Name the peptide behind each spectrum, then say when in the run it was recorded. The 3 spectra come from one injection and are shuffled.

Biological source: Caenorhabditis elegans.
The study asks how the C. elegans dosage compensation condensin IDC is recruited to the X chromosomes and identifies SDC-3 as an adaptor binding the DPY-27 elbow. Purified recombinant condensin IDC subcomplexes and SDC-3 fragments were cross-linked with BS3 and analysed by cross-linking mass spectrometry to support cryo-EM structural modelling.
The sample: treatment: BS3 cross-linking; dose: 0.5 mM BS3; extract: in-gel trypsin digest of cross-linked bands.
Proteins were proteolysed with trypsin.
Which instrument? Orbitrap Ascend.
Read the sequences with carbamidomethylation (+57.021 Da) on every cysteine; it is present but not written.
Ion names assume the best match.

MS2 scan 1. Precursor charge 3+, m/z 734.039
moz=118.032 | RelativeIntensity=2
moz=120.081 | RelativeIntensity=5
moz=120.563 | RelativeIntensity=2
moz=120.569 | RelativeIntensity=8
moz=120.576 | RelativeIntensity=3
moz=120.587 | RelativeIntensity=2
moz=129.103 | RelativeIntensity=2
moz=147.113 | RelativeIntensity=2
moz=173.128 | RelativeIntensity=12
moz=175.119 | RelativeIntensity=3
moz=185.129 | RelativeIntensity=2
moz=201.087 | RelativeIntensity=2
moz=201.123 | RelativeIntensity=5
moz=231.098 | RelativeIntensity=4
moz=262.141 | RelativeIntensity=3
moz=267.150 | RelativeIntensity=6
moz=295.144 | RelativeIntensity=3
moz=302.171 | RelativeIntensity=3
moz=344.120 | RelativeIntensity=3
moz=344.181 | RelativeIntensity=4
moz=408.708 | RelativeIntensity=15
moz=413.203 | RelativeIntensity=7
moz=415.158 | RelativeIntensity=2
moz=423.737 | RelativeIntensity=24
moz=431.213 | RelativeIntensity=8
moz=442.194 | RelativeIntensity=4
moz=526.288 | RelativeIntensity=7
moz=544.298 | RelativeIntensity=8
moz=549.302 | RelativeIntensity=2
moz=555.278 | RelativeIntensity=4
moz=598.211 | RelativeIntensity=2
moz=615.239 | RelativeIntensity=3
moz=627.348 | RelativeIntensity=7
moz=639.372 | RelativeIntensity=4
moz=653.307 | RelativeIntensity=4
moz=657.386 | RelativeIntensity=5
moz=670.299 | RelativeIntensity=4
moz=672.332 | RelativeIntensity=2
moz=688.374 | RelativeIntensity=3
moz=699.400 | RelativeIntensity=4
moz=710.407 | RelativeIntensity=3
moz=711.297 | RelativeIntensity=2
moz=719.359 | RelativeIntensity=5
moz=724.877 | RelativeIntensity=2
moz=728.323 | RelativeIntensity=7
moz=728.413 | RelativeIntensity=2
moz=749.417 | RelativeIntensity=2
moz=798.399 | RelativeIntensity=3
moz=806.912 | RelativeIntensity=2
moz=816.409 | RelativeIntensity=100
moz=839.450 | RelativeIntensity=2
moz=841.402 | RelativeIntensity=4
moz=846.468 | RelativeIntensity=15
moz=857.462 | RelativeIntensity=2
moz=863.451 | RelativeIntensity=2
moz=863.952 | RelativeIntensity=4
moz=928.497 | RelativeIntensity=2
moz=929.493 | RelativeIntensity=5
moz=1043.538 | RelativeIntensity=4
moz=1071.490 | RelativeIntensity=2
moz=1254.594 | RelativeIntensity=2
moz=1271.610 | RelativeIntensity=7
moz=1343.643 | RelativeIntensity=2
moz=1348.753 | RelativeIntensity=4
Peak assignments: 147.113: y_1, 262.141: y_2, 719.359: y_6, 816.409: y_7, 408.708: y_7 2+, 929.493: y_8, 1343.643: y_12, 672.332: y_12 2+, 201.123: b_2, 302.171: b_3, 431.213: b_4, 544.298: b_5, 657.386: b_6, 728.413: b_7, 857.462: b_8, 928.497: b_9, 1271.610: b_12, 129.103: y_1-H2O, 798.399: y_7-H2O, 413.203: b_4-H2O, 526.288: b_5-H2O, 639.372: b_6-H2O, 710.407: b_7-H2O, 839.450: b_8-H2O, 1254.594: b_12-NH3, 173.128: a_2, 185.129: IA internal, 201.087: AE internal, 231.098: TE internal, 344.120: DNN internal, 344.181: ITE internal, 415.158: ADNN internal, 442.194: PSEQ internal, 555.278: PSEQI internal, 670.299: PSEQID internal
Best match: SITEIIAEADNNIPSEQIDK
ID confidence: very high
tR = 54.0 min

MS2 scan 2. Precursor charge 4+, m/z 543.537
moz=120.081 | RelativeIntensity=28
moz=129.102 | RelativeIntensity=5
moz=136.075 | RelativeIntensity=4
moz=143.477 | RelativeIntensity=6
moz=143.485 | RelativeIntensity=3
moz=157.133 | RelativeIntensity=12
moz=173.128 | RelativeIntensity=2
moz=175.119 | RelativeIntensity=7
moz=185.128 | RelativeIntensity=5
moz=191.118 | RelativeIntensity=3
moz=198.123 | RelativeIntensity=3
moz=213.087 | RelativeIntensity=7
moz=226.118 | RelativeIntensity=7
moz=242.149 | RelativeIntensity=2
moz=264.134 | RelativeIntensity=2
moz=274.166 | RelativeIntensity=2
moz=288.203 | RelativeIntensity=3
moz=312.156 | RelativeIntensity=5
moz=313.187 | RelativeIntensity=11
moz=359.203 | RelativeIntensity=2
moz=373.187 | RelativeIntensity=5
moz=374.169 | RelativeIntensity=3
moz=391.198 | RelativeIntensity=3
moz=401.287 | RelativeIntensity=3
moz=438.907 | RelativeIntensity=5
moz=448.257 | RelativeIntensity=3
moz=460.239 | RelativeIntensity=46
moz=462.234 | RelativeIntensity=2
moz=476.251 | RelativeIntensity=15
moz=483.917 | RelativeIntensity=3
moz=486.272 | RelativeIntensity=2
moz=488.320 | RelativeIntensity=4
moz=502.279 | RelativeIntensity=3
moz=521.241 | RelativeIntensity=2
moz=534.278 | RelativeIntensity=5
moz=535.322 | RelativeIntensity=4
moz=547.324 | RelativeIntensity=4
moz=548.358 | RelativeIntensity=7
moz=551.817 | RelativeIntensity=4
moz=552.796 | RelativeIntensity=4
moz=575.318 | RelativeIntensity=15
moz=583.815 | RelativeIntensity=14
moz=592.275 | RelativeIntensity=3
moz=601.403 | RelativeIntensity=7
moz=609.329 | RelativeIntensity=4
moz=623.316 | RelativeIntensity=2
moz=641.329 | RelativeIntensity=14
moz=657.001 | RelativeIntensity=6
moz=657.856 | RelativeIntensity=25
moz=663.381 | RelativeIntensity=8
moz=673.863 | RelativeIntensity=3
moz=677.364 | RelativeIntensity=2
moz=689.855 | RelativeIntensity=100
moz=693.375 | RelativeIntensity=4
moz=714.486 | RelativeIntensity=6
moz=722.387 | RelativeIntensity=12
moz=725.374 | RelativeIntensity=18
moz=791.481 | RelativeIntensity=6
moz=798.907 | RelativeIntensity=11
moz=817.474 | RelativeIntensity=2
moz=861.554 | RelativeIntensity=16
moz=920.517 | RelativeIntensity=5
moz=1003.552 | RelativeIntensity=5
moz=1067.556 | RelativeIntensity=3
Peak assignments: 175.119: y_1, 288.203: y_2, 401.287: y_3, 548.358: y_4, 663.381: y_5, 791.481: y_6, 920.517: y_7, 1067.556: y_8, 534.278: y_8 2+, 583.815: y_9 2+, 641.329: y_10 2+, 689.855: y_11 2+, 460.239: y_11 3+, 725.374: y_12 2+, 483.917: y_12 3+, 798.907: y_13 2+, 185.128: b_2, 313.187: b_3, 476.251: b_4, 575.318: b_5, 722.387: b_6, 1003.552: y_8-CH4SO, 502.279: y_8-CH4SO 2+, 551.817: y_9-CH4SO 2+, 609.329: y_10-CH4SO 2+, 657.856: y_11-CH4SO 2+, 693.375: y_12-CH4SO 2+, 157.133: a_2, 448.257: a_4, 547.324: a_5, 213.087: PD internal, 242.149: IQ internal, 312.156: PDV internal, 391.198: QYV internal, 120.081: Imm-F, 136.075: Imm-Y
Best match: AIQYVFAPDVM(+15.99)EKDFLLR
ID confidence: very high
tR = 59.6 min

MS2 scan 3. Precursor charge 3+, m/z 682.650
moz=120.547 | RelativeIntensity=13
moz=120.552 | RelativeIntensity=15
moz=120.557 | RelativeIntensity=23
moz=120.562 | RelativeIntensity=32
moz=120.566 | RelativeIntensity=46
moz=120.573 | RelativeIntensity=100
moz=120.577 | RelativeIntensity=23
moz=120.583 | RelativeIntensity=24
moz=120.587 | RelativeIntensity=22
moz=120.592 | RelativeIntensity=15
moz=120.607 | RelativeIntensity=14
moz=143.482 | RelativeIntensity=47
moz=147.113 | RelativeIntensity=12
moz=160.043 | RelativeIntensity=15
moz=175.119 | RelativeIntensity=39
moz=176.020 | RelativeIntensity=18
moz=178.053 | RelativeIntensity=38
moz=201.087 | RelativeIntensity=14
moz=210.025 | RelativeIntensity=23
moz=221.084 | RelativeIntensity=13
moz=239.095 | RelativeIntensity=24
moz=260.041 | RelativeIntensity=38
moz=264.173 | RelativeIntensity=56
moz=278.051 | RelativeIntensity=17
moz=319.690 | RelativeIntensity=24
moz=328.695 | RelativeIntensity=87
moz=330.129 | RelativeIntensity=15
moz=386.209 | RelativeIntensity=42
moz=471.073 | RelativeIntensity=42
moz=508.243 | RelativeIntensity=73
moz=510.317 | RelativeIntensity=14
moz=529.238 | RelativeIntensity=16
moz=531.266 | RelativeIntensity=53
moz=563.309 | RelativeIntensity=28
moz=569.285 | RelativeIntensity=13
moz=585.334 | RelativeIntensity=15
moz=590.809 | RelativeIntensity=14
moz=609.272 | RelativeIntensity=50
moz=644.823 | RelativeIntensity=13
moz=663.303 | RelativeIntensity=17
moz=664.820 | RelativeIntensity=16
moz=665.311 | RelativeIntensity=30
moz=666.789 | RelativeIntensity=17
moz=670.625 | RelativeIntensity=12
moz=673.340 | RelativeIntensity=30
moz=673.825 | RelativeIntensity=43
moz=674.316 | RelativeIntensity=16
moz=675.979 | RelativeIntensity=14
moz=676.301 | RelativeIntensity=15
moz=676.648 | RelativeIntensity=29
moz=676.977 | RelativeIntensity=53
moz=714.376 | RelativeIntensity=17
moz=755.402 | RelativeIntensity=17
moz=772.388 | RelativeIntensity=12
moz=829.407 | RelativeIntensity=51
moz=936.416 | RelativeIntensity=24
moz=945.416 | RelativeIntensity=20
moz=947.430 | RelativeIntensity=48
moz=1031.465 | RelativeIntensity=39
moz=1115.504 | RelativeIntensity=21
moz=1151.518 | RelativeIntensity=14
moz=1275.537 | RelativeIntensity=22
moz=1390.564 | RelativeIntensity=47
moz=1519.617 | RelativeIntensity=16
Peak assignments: 175.119: y_1, 264.173: y_4 2+, 328.695: y_5 2+, 386.209: y_6 2+, 508.243: y_8 2+, 609.272: y_10 2+, 666.789: y_11 2+, 945.416: y_16 2+, 585.334: b_5, 714.376: b_6, 829.407: b_7, 1031.465: b_9, 1275.537: b_11, 1390.564: b_12, 1519.617: b_13, 936.416: b_16 2+, 510.317: y_4-NH3, 319.690: y_5-H2O 2+, 676.648: parent-H2O 3+, 676.977: parent-NH3 3+
Best match: RELSVEDSDEDDEPVRR
ID confidence: very high
tR = 25.4 min